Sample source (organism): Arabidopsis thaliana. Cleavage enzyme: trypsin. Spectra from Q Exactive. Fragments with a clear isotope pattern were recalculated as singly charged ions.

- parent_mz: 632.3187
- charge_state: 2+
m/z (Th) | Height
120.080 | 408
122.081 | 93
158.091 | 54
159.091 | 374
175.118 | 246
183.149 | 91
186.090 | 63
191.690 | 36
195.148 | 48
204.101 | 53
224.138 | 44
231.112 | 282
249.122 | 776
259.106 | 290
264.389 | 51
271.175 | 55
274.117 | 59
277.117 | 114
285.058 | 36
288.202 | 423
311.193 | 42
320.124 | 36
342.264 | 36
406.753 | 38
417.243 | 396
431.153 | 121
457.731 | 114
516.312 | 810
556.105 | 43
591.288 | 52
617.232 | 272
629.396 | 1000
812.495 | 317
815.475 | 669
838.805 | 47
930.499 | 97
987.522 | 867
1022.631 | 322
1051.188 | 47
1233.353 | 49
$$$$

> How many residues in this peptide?
10 residues long.

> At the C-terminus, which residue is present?
Arginine (R)

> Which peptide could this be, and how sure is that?
EFGDWLVEIR
ID confidence: fairly confident, 90%
Alternative assignments: none close

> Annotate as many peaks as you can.
ion	m/z
y1	175.118
y2	288.202
y3	417.243
y4	516.312
y5	629.396
y6	815.475
y7	930.499
y8	987.522
b2	277.117
y1-NH3	158.091
y2-NH3	271.175
b2-H2O	259.106
b4-H2O	431.153
b5-H2O	617.232
a2	249.122
int(FGD)	320.124
immonium F	120.080
immonium W	159.091